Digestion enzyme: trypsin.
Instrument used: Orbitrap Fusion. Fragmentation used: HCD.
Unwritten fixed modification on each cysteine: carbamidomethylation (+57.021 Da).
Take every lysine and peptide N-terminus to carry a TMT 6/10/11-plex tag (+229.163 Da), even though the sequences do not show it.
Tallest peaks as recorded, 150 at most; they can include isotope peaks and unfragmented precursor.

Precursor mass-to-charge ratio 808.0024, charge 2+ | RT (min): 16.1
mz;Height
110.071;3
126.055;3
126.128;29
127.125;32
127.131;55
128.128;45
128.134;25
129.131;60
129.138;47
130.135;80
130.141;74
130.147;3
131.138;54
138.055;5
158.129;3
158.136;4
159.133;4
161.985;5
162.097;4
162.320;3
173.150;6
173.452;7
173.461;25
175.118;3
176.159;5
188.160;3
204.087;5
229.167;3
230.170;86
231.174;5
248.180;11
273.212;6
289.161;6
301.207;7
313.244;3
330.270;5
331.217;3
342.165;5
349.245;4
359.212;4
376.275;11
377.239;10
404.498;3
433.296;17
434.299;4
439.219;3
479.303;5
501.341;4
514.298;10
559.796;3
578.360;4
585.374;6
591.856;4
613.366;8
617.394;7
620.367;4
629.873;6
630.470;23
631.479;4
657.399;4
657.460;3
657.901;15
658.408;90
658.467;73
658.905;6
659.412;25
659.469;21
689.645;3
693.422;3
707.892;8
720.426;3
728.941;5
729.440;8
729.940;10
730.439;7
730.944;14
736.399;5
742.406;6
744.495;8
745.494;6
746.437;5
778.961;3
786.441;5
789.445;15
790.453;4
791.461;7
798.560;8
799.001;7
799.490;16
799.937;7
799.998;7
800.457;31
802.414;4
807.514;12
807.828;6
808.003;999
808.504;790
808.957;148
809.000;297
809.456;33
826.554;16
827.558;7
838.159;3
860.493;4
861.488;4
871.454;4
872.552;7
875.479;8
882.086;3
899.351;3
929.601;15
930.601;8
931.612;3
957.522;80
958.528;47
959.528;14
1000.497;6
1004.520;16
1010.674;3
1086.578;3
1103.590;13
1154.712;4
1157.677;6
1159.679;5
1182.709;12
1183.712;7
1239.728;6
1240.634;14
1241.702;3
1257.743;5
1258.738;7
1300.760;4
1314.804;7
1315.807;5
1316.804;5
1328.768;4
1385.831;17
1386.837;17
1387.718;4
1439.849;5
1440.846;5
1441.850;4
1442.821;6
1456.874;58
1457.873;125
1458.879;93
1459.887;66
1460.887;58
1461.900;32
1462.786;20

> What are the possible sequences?
  AKPAMPQGK [almost certain, 99%]

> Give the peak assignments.
376.275 y1, 433.296 y2, 658.408 y4, 789.445 y5, 860.493 y6, 1314.804 y8, 657.901 y8^2, 301.207 b1, 658.467 b2, 826.554 b4, 479.303 b5^2, 1182.709 b7, 591.856 b7^2, 1239.728 b8, 620.367 b8^2, 273.212 a1, 630.470 a2, 798.560 a4, 1154.712 a7, 799.001 parent-H2O^2, 799.490 parent-NH3^2, 808.003 parent^2, 657.399 internal KPAM, 230.170 cleaved tag, 126.128 tag reporter, 127.125 tag reporter, 127.131 tag reporter, 128.128 tag reporter, 128.134 tag reporter, 129.131 tag reporter, 129.138 tag reporter, 130.135 tag reporter, 130.141 tag reporter, 130.147 tag reporter, 131.138 tag reporter, 231.174 cleaved tag+i, 434.299 y2+i, 631.479 a2+i, 659.412 y4+i, 659.469 b2+i, 790.453 y5+i, 799.998 parent-NH3^2+i, 808.504 parent^2+i, 809.000 parent^2+2i, 827.558 b4+i, 1183.712 b7+i, 1315.807 y8+i, 1316.804 y8+2i